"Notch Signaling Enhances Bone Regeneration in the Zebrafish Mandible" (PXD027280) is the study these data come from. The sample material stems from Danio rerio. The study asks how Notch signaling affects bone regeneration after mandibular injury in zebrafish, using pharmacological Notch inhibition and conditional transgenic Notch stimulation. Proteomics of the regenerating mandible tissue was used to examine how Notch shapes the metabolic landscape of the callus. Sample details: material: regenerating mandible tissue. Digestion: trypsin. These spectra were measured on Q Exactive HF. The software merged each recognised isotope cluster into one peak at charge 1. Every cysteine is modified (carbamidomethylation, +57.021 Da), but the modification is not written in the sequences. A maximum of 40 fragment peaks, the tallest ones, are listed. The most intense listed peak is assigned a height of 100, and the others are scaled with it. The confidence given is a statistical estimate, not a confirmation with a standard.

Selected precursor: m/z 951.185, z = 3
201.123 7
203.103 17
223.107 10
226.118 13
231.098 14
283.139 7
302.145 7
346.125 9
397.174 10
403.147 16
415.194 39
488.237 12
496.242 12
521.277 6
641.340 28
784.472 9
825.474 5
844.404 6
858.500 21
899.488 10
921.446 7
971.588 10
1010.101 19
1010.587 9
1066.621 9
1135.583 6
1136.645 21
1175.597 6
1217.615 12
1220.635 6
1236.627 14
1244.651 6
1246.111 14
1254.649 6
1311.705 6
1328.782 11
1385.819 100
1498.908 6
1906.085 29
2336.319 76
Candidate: TEDGIGM(ox)ILGVNHIGPFLLTNLLLER
P(correct): 0.90
Competing matches: -
Chemical formula: C128H211N33O38S
Calculated monoisotopic mass: 2850.5314 Da
Matched intensity: 53%
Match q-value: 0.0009
Taxon: Danio rerio
Measured neutral mass: 2850.533 Da
Assignments: 203.103 is a2 | 231.098 is b2 | 346.125 is b3 | 403.147 is b4 | 858.500 is y7 | 971.588 is y8 | 1010.101 is y18^2 | 1066.621 is y19^2 | 1328.782 is y11 | 1385.819 is y12 | 1498.908 is y13 | 1906.085 is y17 | 2336.319 is y21